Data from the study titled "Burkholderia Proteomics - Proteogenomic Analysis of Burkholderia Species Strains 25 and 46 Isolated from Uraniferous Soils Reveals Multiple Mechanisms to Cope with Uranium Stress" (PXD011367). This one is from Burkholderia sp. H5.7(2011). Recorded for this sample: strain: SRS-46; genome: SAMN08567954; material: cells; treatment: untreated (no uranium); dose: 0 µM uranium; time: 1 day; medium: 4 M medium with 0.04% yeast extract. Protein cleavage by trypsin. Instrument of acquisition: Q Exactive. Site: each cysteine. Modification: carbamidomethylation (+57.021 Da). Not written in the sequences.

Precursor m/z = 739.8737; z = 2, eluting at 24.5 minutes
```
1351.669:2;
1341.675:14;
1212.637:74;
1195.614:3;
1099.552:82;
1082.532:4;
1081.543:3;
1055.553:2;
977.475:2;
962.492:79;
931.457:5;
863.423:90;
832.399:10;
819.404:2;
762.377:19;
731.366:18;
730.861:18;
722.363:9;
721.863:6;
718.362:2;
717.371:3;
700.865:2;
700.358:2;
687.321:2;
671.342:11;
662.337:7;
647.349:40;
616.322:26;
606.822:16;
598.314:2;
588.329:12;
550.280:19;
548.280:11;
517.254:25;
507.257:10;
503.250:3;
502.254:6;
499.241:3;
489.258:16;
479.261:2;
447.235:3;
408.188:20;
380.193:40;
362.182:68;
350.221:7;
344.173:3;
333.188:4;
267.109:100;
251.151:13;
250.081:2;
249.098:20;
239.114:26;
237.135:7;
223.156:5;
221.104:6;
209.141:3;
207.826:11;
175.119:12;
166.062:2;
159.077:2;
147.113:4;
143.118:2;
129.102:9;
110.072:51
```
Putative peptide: HELHVTDVTNASR - secure, 99%
Mods: none | Formula: C61H99N21O22 | Calculated mass: 1477.7274 Da | Explained intensity: 90% | Cleavages seen: 11 of 12 | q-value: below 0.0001 | Order not shown by the fragments: A11-S12
Interpreted peaks:
ion	m/z
imm H	110.072
internal-AS	159.077
y1	175.119
internal-HV-CO	209.141
internal-LH-CO	223.156
internal-HV	237.135
a2	239.114
b2-H2O	249.098
internal-LH	251.151
b2	267.109
y3	333.188
internal-LHV	350.221
b3-H2O	362.182
b3	380.193
y4	447.235
internal-ELHV	479.261
a4	489.258
b4-H2O	499.241
b4	517.254
y5	548.280
y10++	550.280
a5	588.329
b5-H2O	598.314
y11++	606.822
b5	616.322
y6	647.349
y12-H2O++	662.337
y12++	671.342
b6	717.371
p-H2O++	730.861
p-NH3++	731.366
y7	762.377
b7	832.399
y8	863.423
b8	931.457
y9	962.492
y10-H2O	1081.543
y10-NH3	1082.532
y10	1099.552
y11-NH3	1195.614
y11	1212.637
y12	1341.675